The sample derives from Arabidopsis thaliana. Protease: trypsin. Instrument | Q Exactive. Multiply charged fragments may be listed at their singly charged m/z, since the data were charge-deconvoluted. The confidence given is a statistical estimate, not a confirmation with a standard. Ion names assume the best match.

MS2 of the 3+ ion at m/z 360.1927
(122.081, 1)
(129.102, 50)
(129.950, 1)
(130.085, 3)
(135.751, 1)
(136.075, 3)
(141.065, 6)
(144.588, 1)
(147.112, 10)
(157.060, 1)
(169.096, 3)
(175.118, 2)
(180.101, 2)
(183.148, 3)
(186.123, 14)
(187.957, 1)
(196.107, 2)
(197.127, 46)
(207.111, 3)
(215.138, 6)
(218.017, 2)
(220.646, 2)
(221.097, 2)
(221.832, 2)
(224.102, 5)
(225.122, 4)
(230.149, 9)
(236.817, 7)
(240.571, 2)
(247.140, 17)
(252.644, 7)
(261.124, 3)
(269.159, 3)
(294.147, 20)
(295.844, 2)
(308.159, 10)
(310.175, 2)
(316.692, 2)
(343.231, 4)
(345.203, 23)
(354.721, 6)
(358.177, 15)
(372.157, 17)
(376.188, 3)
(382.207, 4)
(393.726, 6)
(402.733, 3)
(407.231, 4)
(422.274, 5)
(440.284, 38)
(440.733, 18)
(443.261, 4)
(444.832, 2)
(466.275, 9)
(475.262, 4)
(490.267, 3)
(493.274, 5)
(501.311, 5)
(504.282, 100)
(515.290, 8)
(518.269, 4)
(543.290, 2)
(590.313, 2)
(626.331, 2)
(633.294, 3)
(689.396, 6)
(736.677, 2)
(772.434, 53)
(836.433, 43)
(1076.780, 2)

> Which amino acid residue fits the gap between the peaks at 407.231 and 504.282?
Observed difference: 97.051. Matching residue: proline (P). Residue mass: 97.053.

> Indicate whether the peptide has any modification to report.
Yes - oxidation on M3 and oxidation on M8.

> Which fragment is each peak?
y4 at 504.28, y7-CH4SO at 772.43, y1-H2O at 129.10, y7 at 836.43, y4-CH4SO at 440.28, y6++ at 345.20, y2 at 294.15, b3-H2O at 372.16, internal PLM[Oxidation] at 358.18, y1 at 147.11, y2-CH4SO at 230.15, y4++ at 252.64, a2 at 215.14, y6 at 689.40, y8++ at 475.26, b2-H2O at 225.12, y8-CH4SO++ at 443.26, y3-CH4SO at 343.23, y3 at 407.23, y1-NH3 at 130.09, y5++ at 316.69, y4-CH4SO++ at 220.65

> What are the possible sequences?
ELM[Oxidation]GKPLM[Oxidation]K (confidence 99%)